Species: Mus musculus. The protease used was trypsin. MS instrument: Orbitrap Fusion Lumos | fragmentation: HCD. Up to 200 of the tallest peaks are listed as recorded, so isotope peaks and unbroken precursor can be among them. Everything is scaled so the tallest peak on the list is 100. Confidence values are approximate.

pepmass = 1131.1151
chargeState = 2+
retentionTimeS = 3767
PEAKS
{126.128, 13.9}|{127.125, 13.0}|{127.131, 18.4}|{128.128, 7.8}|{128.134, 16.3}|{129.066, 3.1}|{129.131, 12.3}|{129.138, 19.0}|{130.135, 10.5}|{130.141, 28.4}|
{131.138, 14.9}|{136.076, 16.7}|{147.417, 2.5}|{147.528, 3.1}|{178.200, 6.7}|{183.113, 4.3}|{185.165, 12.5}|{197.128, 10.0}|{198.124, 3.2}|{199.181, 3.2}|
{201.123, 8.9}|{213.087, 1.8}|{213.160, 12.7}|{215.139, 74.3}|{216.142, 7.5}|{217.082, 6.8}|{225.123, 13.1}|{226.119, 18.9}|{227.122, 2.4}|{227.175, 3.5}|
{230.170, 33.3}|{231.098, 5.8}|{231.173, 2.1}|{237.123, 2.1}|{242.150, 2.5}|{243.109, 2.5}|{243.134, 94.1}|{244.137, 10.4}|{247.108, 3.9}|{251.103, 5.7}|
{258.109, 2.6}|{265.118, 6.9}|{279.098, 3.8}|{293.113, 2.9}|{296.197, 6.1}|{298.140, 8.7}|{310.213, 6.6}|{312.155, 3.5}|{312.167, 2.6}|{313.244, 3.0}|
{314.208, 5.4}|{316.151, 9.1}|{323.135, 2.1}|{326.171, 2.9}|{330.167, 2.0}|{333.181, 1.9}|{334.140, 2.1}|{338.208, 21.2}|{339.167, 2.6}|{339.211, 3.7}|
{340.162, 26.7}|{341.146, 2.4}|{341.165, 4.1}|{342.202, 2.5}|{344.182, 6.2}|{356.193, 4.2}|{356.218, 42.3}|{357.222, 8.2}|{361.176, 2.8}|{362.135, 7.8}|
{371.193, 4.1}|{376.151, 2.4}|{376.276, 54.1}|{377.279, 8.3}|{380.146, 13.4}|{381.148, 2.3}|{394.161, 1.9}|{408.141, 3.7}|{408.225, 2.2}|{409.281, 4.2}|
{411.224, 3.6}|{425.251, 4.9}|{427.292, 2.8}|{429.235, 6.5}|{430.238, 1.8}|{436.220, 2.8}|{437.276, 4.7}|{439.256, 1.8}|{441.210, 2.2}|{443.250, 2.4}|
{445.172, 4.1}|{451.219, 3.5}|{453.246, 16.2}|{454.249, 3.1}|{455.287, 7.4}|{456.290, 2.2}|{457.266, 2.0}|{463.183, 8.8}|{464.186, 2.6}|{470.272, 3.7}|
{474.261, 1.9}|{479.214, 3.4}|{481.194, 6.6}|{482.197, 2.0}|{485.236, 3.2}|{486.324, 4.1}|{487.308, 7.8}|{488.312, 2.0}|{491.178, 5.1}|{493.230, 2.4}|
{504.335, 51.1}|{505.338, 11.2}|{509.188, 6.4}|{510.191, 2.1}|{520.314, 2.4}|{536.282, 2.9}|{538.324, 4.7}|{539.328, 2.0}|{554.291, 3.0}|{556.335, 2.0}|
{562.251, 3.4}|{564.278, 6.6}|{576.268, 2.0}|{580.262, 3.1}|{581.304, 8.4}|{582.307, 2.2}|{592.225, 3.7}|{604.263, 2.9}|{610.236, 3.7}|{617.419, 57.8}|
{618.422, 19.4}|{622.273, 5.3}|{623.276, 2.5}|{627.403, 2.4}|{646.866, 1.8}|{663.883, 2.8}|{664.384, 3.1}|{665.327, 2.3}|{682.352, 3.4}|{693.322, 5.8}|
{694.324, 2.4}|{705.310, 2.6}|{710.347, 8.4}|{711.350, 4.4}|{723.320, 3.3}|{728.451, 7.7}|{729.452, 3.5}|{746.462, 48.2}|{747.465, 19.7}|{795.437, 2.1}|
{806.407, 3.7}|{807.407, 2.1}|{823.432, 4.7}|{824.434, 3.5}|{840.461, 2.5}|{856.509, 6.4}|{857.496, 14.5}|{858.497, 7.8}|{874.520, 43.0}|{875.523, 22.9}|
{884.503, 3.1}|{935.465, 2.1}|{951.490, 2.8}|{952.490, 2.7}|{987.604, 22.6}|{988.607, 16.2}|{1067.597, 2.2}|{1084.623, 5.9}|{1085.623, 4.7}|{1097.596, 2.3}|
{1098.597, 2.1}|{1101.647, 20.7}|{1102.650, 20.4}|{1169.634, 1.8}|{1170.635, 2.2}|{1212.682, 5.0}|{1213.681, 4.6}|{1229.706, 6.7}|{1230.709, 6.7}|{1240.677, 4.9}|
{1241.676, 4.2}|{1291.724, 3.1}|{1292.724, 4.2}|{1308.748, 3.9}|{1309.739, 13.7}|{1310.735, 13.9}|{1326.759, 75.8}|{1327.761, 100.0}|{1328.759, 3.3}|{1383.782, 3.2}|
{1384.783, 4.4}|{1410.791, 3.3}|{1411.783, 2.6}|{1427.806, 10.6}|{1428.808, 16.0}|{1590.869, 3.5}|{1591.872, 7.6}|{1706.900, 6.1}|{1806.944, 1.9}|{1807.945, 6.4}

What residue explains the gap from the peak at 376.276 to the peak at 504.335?
The separation is 128.059, consistent with glutamine (Q) at residue mass 128.059.

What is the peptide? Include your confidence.
EIIVTDYTPQNLQELQK(+229.16) - confident, 99%

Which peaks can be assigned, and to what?
376.276,y1
504.335,y2
617.419,y3
746.462,y4
874.520,y5
987.604,y6
1101.647,y7
1229.706,y8
1326.759,y9
663.883,y9^2+
1427.806,y10
1590.869,y11
1806.944,y13
243.134,b2
356.218,b3
455.287,b4
556.335,b5
935.465,b8
486.324,y2-H2O
487.308,y2-NH3
728.451,y4-H2O
856.509,y5-H2O
857.496,y5-NH3
1084.623,y7-NH3
1212.682,y8-NH3
1308.748,y9-H2O
1309.739,y9-NH3
1410.791,y10-NH3
225.123,b2-H2O
338.208,b3-H2O
437.276,b4-H2O
538.324,b5-H2O
215.139,a2
427.292,a4
183.113,int(VT-H2O)
185.165,int(IV-CO)
198.124,int(PQ-CO)
199.181,int(II-CO)
201.123,int(VT)
213.160,int(IV)
217.082,int(TD)
226.119,int(PQ)
227.175,int(II)
237.123,int(YT-CO)
242.150,int(LQ)
243.109,int(QN)
247.108,int(YT-H2O)
251.103,int(DY-CO)
258.109,int(QE)
265.118,int(YT)
279.098,int(DY)
296.197,int(IVT-H2O)
298.140,int(VTD-H2O)
314.208,int(IVT)
316.151,int(VTD)
340.162,int(PQN)
356.193,int(QNL)
362.135,int(TDY-H2O)
371.193,int(LQE)
380.146,int(TDY)
429.235,int(IVTD)
441.210,int(TPQN)
453.246,int(PQNL)
479.214,int(VTDY)
481.194,int(TDYT)
485.236,int(NLQE)
581.304,int(PQNLQ)
710.347,int(PQNLQE)
136.076,imm. Y
230.170,intact tag
126.128,tag reporter
127.125,tag reporter
127.131,tag reporter
128.128,tag reporter
128.134,tag reporter
129.131,tag reporter
129.138,tag reporter
130.135,tag reporter
130.141,tag reporter
131.138,tag reporter
216.142,a2 M+1
227.122,int(PQ) M+1
231.173,intact tag M+1
244.137,b2 M+1
339.211,b3-H2O M+1
341.165,int(PQN) M+1
357.222,b3 M+1
377.279,y1 M+1
381.148,int(TDY) M+1
430.238,int(IVTD) M+1
454.249,int(PQNL) M+1
456.290,b4 M+1
482.197,int(TDYT) M+1
488.312,y2-NH3 M+1
505.338,y2 M+1
539.328,b5-H2O M+1
582.307,int(PQNLQ) M+1
618.422,y3 M+1
664.384,y9^2+ M+1
711.350,int(PQNLQE) M+1
729.452,y4-H2O M+1
747.465,y4 M+1
858.497,y5-NH3 M+1
875.523,y5 M+1
988.607,y6 M+1
1085.623,y7-NH3 M+1
1102.650,y7 M+1
1213.681,y8-NH3 M+1
1230.709,y8 M+1
1310.735,y9-NH3 M+1
1327.761,y9 M+1
1328.759,y9 M+2
1411.783,y10-NH3 M+1
1428.808,y10 M+1

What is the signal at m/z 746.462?
The peak at m/z 746.462 comes from y4, that is, the last 4 residues (ELQK), charge 1+.

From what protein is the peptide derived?
Indolethylamine N-methyltransferase (Inmt, P40936), residues 81 to 97.

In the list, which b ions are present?
b2, b3, b4, b5 and b8.

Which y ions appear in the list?
y1, y2, y3, y4, y5, y6, y7, y8, y9, y10, y11 and y13.